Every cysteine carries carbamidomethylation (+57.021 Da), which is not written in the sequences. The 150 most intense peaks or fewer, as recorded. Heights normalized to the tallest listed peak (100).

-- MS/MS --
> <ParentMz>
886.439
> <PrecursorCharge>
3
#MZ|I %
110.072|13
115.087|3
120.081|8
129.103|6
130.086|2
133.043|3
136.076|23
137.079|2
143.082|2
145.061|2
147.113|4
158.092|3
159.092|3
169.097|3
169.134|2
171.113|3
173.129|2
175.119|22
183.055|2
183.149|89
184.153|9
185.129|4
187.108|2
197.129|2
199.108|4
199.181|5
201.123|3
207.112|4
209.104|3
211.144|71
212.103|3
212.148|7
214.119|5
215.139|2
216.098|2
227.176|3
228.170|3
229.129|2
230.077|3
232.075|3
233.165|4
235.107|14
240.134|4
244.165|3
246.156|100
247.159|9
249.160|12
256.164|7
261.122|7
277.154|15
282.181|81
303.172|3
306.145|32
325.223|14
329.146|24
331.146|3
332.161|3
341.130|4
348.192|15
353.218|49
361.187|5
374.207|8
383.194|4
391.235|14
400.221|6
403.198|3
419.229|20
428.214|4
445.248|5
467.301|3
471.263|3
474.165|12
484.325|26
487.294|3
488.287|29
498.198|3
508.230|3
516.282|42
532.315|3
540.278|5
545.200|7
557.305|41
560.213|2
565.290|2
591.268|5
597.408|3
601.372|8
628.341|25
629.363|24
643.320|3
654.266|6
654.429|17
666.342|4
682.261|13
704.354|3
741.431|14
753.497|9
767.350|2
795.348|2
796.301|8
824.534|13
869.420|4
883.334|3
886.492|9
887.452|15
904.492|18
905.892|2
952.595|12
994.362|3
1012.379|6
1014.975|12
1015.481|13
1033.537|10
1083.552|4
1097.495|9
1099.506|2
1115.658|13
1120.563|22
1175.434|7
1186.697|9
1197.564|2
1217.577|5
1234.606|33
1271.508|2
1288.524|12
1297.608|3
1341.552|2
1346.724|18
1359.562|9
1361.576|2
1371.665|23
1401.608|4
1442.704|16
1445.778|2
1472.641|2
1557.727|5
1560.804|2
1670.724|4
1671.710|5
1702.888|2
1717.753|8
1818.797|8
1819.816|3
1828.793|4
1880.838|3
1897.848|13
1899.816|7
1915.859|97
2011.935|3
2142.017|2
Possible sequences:
1. PLAAYIIPTCDAHNSEYIAPVDAR (confidence 0.99)
Mods: only the fixed ones | Bond coverage: 21 of 23 | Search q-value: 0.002 | Taxon: Spodoptera frugiperda | Order not shown by the fragments: P1-L2, P20-V21
Fragment matches: 175.119: y1; 246.156: y2; 361.187: y3; 557.305: y5; 628.341: y6; 741.431: y7; 904.492: y8; 1033.537: y9; 1120.563: y10; 1234.606: y11; 1371.665: y12; 1442.704: y13; 1557.727: y14; 1717.753: y15; 1818.797: y16; 1915.859: y17; 1014.975: y18²⁺; 2142.017: y19; 211.144: b2; 282.181: b3; 353.218: b4; 516.282: b5; 629.363: b6; 158.092: y1-NH3; 229.129: y2-NH3; 540.278: y5-NH3; 1217.577: y11-NH3; 1897.848: y17-H2O; 183.149: a2; 325.223: a4; 488.287: a5; 601.372: a6; 115.087: internal AA-CO; 143.082: internal AA; 169.097: internal AP; 169.134: internal PV-CO; 171.113: internal PT-CO; 185.129: internal LA; 197.129: internal PV; 199.108: internal PT; 199.181: internal II-CO; 207.112: internal AY-CO; 209.104: internal AH; 227.176: internal II; 235.107: internal AY; 249.160: internal YI-CO; 256.164: internal LAA; 277.154: internal YI; 306.145: internal AAY; 348.192: internal AYI; 383.194: internal APVD; 419.229: internal LAAY; 445.248: internal YIAP; 474.165: internal PTCD; 487.294: internal YIIP; 545.200: internal PTCDA; 682.261: internal PTCDAH; 110.072: imm. H; 133.043: imm. C(cam); 136.076: imm. Y; 137.079: imm. Y M+1; 184.153: a2 M+1; 212.148: b2 M+1; 247.159: y2 M+1; 1015.481: y18²⁺ M+1; 1819.816: y16 M+1

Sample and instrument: Organisms in this study: Spodoptera frugiperda and Trichoplusia ni. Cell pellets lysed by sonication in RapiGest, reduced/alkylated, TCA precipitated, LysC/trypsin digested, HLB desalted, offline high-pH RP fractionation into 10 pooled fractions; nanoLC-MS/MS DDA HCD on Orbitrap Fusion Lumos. Sample details: strain: Sf21; material: cells; extract: tryptic peptides, high pH reversed-phase prefractionated; method: MaxQuant Andromeda peak list, HCD FTMS. The peptides result from digestion with trypsin. Note that fragments of known charge are reported as if singly charged.